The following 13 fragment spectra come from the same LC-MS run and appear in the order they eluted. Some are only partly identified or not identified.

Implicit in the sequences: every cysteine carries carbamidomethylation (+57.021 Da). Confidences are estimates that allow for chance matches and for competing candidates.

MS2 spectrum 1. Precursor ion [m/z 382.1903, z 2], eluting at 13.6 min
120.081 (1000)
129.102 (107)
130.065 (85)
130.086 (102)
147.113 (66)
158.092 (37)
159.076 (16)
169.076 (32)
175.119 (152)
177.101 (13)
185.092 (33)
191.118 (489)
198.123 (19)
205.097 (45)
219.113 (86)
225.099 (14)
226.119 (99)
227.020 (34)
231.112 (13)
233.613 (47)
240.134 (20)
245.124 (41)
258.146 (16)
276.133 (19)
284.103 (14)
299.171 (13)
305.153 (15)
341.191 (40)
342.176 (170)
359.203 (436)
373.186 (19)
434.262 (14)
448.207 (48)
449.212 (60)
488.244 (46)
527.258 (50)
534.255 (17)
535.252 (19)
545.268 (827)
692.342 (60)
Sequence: AFGEPSR - 0.99
Formula: C33H50N10O11 | Calculated mass: 762.3661 Da | Mass error: -0.0 ppm | Explained intensity: 80% | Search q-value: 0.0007
Explained peaks:
mz,ion
120.081,immonium F
158.092,y1-NH3
175.119,y1
177.101,int(FG-CO)
185.092,int(PS)
191.118,a2
205.097,int(FG)
219.113,b2
245.124,y2-NH3
276.133,b3
341.191,y3-H2O
342.176,y3-NH3
359.203,y3
373.186,precursor-H2O^2
488.244,y4
527.258,y5-H2O
545.268,y5
692.342,y6

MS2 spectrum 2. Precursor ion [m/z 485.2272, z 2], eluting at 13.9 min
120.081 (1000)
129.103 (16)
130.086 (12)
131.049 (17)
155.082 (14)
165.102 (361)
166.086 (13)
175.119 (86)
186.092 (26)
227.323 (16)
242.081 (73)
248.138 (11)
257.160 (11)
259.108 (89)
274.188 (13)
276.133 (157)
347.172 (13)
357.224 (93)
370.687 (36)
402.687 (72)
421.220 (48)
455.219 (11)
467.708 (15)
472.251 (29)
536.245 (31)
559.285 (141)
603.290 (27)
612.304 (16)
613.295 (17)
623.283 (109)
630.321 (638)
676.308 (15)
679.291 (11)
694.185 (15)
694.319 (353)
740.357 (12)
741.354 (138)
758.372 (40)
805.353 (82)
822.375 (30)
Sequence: FQASDM[Oxidation]VR - 0.99
Formula: C40H64N12O14S | Calculated mass: 968.4386 Da | Mass error: +1.3 ppm | Explained intensity: 77% | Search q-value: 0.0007
Explained peaks:
mz,ion
120.081,immonium F
175.119,y1
248.138,a2
257.160,y2-NH3
259.108,b2-NH3
274.188,y2
276.133,b2
347.172,b3
357.224,y3-CH4SO
402.687,y7-H2O^2
421.220,y3
472.251,y4-CH4SO
536.245,y4
559.285,y5-CH4SO
623.283,y5
630.321,y6-CH4SO
676.308,y6-H2O
694.319,y6
805.353,y7-NH3
822.375,y7

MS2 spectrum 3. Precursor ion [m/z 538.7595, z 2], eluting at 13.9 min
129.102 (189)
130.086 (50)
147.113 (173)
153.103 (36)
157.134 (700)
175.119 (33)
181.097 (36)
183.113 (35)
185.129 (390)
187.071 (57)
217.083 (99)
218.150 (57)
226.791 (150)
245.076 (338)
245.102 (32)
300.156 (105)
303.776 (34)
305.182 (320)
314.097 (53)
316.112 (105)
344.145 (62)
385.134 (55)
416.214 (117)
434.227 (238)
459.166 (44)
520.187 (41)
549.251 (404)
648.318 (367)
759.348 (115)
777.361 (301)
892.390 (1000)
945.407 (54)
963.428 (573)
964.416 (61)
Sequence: LADEVDESAK - 0.99
Formula: C44H73N11O20 | Calculated mass: 1075.5033 Da | Mass error: +1.0 ppm | Explained intensity: 90% | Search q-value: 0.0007
Explained peaks:
mz,ion
129.102,y1-H2O
130.086,y1-NH3
147.113,y1
157.134,a2
185.129,b2
187.071,int(AD)
217.083,int(ES)
218.150,y2
245.076,int(DE)
300.156,b3
305.182,y3
316.112,int(ADE)
344.145,int(DEV)
416.214,y4-H2O
434.227,y4
549.251,y5
648.318,y6
759.348,y7-H2O
777.361,y7
892.390,y8
963.428,y9

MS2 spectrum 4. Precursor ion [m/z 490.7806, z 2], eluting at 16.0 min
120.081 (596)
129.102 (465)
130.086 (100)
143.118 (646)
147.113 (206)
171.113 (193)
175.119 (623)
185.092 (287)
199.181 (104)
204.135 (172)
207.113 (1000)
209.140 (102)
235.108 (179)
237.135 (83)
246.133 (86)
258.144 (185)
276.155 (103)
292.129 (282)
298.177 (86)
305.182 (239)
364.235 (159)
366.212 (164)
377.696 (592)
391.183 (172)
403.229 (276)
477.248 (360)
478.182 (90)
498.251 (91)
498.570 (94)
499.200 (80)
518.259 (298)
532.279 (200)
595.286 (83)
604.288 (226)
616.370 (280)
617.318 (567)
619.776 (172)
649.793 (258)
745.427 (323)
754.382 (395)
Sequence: IIHVDIDR - 0.98
Formula: C43H73N13O13 | Calculated mass: 979.5451 Da | Mass error: +1.6 ppm | Explained intensity: 28% | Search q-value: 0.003
Explained peaks:
mz,ion
175.119,y1
199.181,a2
364.235,b3
377.696,y6^2
403.229,y3
518.259,y4
617.318,y5
754.382,y6

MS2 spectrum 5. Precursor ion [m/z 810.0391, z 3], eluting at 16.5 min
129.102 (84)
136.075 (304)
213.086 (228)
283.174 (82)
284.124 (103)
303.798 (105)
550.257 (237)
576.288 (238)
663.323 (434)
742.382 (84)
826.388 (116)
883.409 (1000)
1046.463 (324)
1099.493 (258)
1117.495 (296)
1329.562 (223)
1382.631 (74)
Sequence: KLEHYAQNDPDAYGYSGALCR - 0.90
Formula: C105H154N30O35S | Calculated mass: 2427.0914 Da | Mass error: +1.7 ppm | Explained intensity: 94% | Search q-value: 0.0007
Explained peaks:
mz,ion
136.075,immonium Y
213.086,int(DP)
284.124,int(PDA)
550.257,b9^2
576.288,y5
663.323,y6
742.382,b6
826.388,y7
883.409,y8
1046.463,y9
1099.493,y10-H2O
1117.495,y10
1329.562,y12
1382.631,b12

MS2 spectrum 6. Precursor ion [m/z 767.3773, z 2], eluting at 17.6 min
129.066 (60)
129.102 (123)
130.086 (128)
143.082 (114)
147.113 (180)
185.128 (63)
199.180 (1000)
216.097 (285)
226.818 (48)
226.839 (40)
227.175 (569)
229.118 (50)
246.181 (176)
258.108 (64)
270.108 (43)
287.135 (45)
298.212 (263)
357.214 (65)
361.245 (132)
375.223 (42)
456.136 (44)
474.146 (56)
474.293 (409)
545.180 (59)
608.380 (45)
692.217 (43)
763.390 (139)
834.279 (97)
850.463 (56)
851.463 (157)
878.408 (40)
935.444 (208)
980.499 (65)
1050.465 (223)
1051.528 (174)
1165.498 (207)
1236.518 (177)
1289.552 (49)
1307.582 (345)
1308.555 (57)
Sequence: no peptide assigned

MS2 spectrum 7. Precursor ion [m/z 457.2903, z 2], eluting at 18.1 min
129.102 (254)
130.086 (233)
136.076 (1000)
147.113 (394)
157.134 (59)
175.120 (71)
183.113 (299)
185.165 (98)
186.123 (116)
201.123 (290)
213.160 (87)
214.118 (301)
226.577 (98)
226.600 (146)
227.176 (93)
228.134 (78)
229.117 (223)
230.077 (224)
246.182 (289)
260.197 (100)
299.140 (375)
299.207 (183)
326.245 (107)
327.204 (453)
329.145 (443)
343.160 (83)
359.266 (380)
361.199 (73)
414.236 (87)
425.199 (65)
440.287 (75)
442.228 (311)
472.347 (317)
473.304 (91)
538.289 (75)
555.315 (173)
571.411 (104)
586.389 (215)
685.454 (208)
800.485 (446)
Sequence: LDNVILVK - 0.99
Formula: C42H76N10O12 | Calculated mass: 912.5644 Da | Mass error: +1.8 ppm | Explained intensity: 68% | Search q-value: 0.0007
Explained peaks:
mz,ion
129.102,y1-H2O
130.086,y1-NH3
147.113,y1
185.165,int(VI-CO)
186.123,int(NV-CO)
201.123,a2
213.160,int(VI)
214.118,int(NV)
227.176,int(IL)
229.117,b2
230.077,int(DN)
246.182,y2
326.245,int(VIL)
327.204,int(NVI)
329.145,int(DNV)
343.160,b3
359.266,y3
414.236,a4
425.199,b4-NH3
440.287,int(NVIL)
442.228,b4
472.347,y4
538.289,b5-NH3
555.315,b5
571.411,y5
685.454,y6
800.485,y7

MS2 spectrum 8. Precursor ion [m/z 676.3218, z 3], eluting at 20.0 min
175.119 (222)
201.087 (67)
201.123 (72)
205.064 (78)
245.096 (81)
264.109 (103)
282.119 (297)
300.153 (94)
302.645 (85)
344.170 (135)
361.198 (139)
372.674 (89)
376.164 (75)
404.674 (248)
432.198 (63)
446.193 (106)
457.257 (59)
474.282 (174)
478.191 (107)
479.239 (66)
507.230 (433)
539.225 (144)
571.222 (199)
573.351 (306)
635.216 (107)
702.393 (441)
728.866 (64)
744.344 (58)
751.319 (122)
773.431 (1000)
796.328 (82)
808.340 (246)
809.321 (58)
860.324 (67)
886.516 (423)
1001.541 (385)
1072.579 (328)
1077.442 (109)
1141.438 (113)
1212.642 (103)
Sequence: SGHPGAPM[Oxidation]GM[Oxidation]ADIAEVLWR - 0.99
Formula: C87H135N25O27S2 | Calculated mass: 2025.9401 Da | Mass error: +1.7 ppm | Explained intensity: 90% | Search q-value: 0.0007
Explained peaks:
mz,ion
175.119,y1
201.087,int(AE)
205.064,int(M[Oxidation]G)
245.096,int(PM[Oxidation])
264.109,b3-H2O
282.119,b3
300.153,int(ADI)
302.645,b7^2
344.170,y2-NH3
361.198,y2
376.164,b8^2
404.674,b9^2
457.257,y3-NH3
474.282,y3
478.191,b10^2
479.239,a6
507.230,b6
571.222,b12^2
573.351,y4
635.216,int(PM[Oxidation]GM[Oxidation]AD)
702.393,y5
744.344,b9-CH4SO
751.319,b8
773.431,y6
808.340,b9
886.516,y7
1001.541,y8
1072.579,y9
1077.442,b12-CH4SO
1141.438,b12
1212.642,y11-CH4SO

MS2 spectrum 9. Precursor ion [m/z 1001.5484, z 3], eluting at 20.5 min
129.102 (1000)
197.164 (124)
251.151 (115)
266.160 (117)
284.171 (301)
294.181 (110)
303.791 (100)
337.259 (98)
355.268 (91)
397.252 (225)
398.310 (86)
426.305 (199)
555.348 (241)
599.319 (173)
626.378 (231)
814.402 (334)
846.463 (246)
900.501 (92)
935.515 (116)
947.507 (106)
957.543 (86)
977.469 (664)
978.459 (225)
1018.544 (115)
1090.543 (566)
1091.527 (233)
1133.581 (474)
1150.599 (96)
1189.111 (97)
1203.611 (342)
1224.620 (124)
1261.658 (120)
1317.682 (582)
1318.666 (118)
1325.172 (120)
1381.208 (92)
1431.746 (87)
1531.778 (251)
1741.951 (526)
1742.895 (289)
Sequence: KLLAEAGYTADKPLTINLLYNTSDLHK - 0.99
Formula: C136H220N34O42 | Calculated mass: 3001.6124 Da | Mass error: +3.6 ppm | Explained intensity: 82% | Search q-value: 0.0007
Explained peaks:
mz,ion
129.102,y1-H2O
266.160,y2-H2O
284.171,y2
337.259,b3-H2O
355.268,b3
397.252,y3
398.310,a4
426.305,b4
555.348,b5
599.319,y5
626.378,b6
814.402,y7
846.463,b8
900.501,b17^2
935.515,y16^2
947.507,b9
977.469,y8
1018.544,b10
1090.543,y9
1133.581,b11
1189.111,y21^2
1203.611,y10
1224.620,y22^2
1261.658,b12
1317.682,y11
1381.208,y25^2
1531.778,y13
1741.951,y15

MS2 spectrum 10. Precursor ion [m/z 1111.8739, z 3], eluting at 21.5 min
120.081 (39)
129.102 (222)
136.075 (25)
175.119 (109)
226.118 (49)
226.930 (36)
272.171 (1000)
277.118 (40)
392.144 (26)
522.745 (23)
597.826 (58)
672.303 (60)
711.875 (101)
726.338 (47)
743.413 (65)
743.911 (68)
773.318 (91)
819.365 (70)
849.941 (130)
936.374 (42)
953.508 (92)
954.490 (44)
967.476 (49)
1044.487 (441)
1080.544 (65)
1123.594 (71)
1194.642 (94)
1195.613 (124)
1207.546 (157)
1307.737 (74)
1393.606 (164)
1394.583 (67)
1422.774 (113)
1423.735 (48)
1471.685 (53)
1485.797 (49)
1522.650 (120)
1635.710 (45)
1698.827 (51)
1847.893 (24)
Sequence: VKPIRDEDGLAIDFEIEGEYPQFGNNDPR - 0.99
Formula: C147H221N39O50 | Calculated mass: 3332.5949 Da | Mass error: +1.5 ppm | Explained intensity: 74% | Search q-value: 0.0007
Explained peaks:
mz,ion
120.081,immonium F
136.075,immonium Y
175.119,y1
226.118,int(PQ)
272.171,y2
277.118,int(FE)
392.144,int(DFE)
522.745,y9^2
597.826,b11^2
672.303,y6
711.875,b13^2
726.338,int(PIRDED)
819.365,y7
849.941,b15^2
953.508,b8
1044.487,y9
1123.594,b10
1194.642,b11
1207.546,y10
1307.737,b12
1393.606,y12
1422.774,b13
1522.650,y13
1635.710,y14

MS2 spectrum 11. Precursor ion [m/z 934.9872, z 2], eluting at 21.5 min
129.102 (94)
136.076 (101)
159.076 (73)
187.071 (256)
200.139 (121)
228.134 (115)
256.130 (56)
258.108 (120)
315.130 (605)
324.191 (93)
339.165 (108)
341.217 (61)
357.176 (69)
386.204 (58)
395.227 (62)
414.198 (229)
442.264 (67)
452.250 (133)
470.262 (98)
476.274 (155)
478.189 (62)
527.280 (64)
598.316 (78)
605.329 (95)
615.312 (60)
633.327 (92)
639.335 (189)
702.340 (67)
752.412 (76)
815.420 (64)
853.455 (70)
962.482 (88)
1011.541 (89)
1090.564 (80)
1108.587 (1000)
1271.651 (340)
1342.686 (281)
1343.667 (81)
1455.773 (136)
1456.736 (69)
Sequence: GEQVLAYPGTTLYSLEK - 0.99
Formula: C85H133N19O28 | Calculated mass: 1867.9567 Da | Mass error: +1.7 ppm | Explained intensity: 81% | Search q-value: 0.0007
Explained peaks:
mz,ion
129.102,y1-H2O
136.076,immonium Y
159.076,a2
187.071,b2
200.139,int(QV-CO)
228.134,int(QV)
256.130,int(PGT)
258.108,int(EQ)
315.130,b3
339.165,int(EQV-H2O)
341.217,int(QVL)
357.176,int(EQV)
386.204,a4
414.198,b4
470.262,int(EQVL)
476.274,y4
527.280,b5
598.316,b6
633.327,int(PGTTLY)
639.335,y5
752.412,y6
1011.541,y9
1108.587,y10
1271.651,y11
1342.686,y12
1455.773,y13

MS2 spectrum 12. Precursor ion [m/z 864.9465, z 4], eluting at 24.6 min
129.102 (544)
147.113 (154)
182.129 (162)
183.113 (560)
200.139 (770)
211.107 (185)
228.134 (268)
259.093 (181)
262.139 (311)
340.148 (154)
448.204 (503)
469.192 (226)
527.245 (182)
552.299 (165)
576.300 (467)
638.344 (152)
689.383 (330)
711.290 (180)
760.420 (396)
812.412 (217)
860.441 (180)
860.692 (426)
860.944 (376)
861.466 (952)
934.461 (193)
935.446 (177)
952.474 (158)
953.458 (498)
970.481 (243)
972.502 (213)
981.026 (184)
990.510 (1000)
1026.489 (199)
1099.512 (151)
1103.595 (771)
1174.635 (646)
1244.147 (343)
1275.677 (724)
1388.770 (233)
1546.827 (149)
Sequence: unidentified

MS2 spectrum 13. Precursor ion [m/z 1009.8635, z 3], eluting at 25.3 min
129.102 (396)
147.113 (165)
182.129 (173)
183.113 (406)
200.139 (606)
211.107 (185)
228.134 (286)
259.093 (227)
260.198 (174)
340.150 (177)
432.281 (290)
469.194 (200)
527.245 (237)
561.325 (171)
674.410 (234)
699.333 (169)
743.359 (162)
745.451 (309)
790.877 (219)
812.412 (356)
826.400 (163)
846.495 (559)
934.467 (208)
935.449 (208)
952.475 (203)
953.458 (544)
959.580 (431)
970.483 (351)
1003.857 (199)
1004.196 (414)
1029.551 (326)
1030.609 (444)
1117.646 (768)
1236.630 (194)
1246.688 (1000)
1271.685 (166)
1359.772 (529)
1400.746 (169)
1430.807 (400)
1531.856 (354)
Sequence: QVEEAGDKLPADDKTAIESALTALETALK - 0.99
Formula: C130H219N33O49 | Calculated mass: 3026.5659 Da | Mass error: +0.9 ppm | Explained intensity: 84% | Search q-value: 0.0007
Explained peaks:
mz,ion
129.102,y1-H2O
147.113,y1
200.139,a2
211.107,b2-NH3
228.134,b2
259.093,int(EE)
260.198,y2
340.150,b3-NH3
432.281,y4
469.194,b4-NH3
527.245,int(PADDK)
561.325,y5
674.410,y6
745.451,y7
790.877,b15-NH3^2
826.400,b16-NH3^2
846.495,y8
952.475,b9-H2O
953.458,b9-NH3
959.580,y9
970.483,b9
1003.857,precursor-H2O^3
1004.196,precursor-NH3^3
1029.551,y20^2
1030.609,y10
1117.646,y11
1246.688,y12
1271.685,y25^2
1359.772,y13
1430.807,y14
1531.856,y15

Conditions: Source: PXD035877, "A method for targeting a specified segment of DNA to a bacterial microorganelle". Sample species: Escherichia coli. The sample: strain: JW0336 (Keio collection, lacI deletion); material: affinity-purified Pdu microcompartments; treatment: L-arabinose induction; dose: 0.4% L-arabinose; time: 1 h induction; medium: M9 minimal medium with 0.2% glucose; extract: SDS-PAGE gel band tryptic digest; method: nanoLC C18, solariX XR FT-ICR, HCD MS/MS. The sample was digested using trypsin. Spectra were acquired by HCD fragmentation.